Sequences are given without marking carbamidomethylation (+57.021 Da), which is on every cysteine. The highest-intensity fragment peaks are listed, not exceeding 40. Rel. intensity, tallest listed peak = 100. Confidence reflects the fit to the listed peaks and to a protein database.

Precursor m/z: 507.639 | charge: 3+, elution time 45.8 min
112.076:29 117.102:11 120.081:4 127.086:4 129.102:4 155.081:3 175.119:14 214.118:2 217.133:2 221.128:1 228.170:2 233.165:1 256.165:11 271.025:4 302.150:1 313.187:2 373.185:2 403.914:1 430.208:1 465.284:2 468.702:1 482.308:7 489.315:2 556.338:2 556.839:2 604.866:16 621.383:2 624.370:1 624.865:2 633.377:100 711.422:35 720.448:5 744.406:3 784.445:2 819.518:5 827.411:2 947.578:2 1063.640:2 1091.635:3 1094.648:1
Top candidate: VK[Formyl]GPFQVVRPPLR
P(correct): 90%
Competing matches: nothing close
PTMs: formylation on K2; Share of listed intensity explained: 76%; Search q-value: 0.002; Order not fixed by the main ion series: F5-R9, P10-L12
Ion assignments:
| m/z | ion |
|---|---|
| 120.081 | F immonium |
| 127.086 | internal-GP-CO |
| 155.081 | internal-GP |
| 175.119 | y1 |
| 214.118 | internal-K[Formyl]G |
| 228.170 | a2 |
| 256.165 | b2 |
| 302.150 | internal-GPF |
| 313.187 | b3 |
| 373.185 | internal-PFQ |
| 430.208 | internal-GPFQ |
| 465.284 | y4-NH3 |
| 482.308 | y4 |
| 556.338 | y9(2+) |
| 556.839 | y9(2+) M+1 |
| 604.866 | y10(2+) |
| 621.383 | y5-NH3 |
| 624.865 | y11-NH3(2+) |
| 633.377 | y11(2+) |
| 711.422 | y12(2+) |
| 720.448 | y6-NH3 |
| 819.518 | y7-NH3 |
| 947.578 | y8-NH3 |
| 1094.648 | y9-NH3 |

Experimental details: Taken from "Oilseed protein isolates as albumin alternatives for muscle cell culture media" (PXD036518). Recorded for this sample: organism: Brassica napus; material: rapeseed protein isolate; extract: alkaline extraction, acid precipitation, soluble at pH 7.2, ultrafiltration 3 kDa. Proteolysis: trypsin. For these measurements the instrument was Orbitrap Exploris 480 and fragmentation was done by HCD.